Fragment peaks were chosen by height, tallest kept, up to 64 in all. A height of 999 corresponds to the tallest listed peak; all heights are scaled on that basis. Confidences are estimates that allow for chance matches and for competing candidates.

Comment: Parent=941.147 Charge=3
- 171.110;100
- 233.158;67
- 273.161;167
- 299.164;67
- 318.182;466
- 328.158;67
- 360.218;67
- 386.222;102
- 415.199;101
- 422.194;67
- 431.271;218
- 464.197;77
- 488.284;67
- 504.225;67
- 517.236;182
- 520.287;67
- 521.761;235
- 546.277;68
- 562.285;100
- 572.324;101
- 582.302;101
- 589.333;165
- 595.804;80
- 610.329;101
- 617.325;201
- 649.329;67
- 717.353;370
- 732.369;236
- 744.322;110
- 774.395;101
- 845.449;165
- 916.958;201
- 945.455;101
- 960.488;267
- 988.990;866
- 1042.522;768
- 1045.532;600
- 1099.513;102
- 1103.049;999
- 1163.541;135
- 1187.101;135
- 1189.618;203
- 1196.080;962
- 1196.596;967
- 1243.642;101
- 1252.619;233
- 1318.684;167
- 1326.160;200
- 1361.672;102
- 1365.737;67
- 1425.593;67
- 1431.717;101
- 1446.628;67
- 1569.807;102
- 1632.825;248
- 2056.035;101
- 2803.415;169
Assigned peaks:
717.35 y6
1042.52 y9
521.76 y9(2+)
1431.72 y12
916.96 y16(2+)
960.49 y17(2+)
988.99 y18(2+)
1045.53 y19(2+)
1103.05 y20(2+)
1196.08 y21(2+)
1252.62 y22(2+)
1326.16 y23(2+)
1361.67 y24(2+)
171.11 b2
318.18 b3
431.27 b4
732.37 b6
845.45 b7
1632.83 b15
1569.81 y13-H2O
1187.10 y21-H2O(2+)
1243.64 y22-H2O(2+)
Candidate peptides:
  VAFLWDLGSGSTRLEFPEVSINNNR (confidence 0.99)
Modifications: none | Formula: C126H193N35O39 | Theoretical neutral mass: 2820.4195 Da | Share of listed intensity explained: 63% | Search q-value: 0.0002 | From protein: Laminin subunit alpha-1 (Lama1, P19137) | Stretches of unproven order: G10-R13, L14-E15, P17-V19, S20-R25

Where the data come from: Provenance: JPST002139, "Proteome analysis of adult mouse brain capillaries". Species sampled: Mus musculus. Sample conditions: time: adult. Protein digestion was performed with trypsin. Analysis was carried out on TripleTOF 5600.